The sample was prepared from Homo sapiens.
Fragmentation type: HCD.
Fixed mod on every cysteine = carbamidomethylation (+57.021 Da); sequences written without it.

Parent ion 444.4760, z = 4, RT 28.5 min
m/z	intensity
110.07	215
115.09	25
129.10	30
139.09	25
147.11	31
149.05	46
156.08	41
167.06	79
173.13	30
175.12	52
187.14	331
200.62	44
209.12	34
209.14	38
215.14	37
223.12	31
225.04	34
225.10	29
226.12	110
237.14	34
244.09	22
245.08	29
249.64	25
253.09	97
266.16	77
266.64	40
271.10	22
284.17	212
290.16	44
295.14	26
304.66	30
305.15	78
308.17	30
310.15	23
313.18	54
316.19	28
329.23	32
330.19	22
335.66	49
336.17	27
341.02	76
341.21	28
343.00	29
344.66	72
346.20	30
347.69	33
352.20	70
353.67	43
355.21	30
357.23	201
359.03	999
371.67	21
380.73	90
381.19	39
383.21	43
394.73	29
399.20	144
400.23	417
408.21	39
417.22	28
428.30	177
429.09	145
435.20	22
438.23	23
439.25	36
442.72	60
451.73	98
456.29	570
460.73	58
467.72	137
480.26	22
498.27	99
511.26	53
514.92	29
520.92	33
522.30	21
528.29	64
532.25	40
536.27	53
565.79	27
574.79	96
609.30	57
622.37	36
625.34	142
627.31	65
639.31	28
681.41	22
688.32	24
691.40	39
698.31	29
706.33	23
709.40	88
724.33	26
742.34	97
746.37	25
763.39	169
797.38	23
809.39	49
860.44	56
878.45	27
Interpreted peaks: y1 (147.11) | y2 (284.17) | y3 (399.20) | y4 (498.27) | y4(2+) (249.64) | y5 (627.31) | y6 (742.34) | y6(2+) (371.67) | y14(3+) (520.92) | b2 (215.14) | b3 (352.20) | b5 (522.30) | b6(2+) (330.19) | b8(2+) (417.22) | b9(2+) (460.73) | b11(2+) (574.79) | b12(2+) (639.31) | b14(2+) (746.37) | y1-H2O (129.10) | y2-H2O (266.16) | y3-H2O (381.19) | y4-H2O (480.26) | y5-H2O (609.30) | y5-H2O(2+) (305.15) | y6-H2O (724.33) | b8-H2O(2+) (408.21) | b9-H2O(2+) (451.73) | b11-H2O(2+) (565.79) | a2 (187.14) | internal-HVA (308.17) | immonium H (110.07)
Suggested sequence: TLHVAHSSSLDEVDHK [high, 99%]
Mods: none; Precursor mass error: +5.8 ppm; Source protein: Stromal interaction molecule 2 (STIM2, Q9P246); Organism: Homo sapiens; Order not shown by the fragments: T1-L2, V4-A5